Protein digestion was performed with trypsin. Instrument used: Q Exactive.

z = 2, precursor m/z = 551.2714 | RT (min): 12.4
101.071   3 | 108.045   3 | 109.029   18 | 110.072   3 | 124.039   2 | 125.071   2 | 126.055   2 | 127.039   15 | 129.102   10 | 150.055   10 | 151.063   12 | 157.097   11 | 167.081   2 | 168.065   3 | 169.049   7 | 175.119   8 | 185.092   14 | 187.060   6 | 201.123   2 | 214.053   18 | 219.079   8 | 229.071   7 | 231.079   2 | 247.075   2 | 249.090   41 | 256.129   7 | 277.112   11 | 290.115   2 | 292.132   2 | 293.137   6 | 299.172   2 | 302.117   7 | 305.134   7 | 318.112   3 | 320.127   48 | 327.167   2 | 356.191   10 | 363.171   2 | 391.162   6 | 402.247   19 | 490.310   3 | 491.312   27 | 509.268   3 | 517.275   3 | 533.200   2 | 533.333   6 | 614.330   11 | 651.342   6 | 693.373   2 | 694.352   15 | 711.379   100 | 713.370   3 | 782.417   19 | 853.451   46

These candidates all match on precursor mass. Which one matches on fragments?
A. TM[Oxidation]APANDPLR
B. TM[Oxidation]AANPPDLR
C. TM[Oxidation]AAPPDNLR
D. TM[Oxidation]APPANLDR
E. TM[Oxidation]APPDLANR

Option C. Matches among the b and y ions: 6 for A, 9 for B, 11 for C, 6 for D and 5 for E.

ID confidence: confident, 99%
Assigned peaks:
ion	m/z
y6+	711.38
b3+	320.13
y8+	853.45
b2+	249.09
y7+	782.42
y3+	402.25
y6-NH3+	694.35
b2-CH4SO+	185.09
y5+	614.33
y6++	356.19
y1+	175.12
int(M[Oxidation]A)	219.08
b3-H2O+	302.12
b3-CH4SO+	256.13
b4+	391.16
y4+	517.28
a3+	292.13
a4+	363.17
y6-H2O+	693.37
int(M[Oxidation]AA)	290.12
b2-H2O+	231.08
b4-CH4SO+	327.17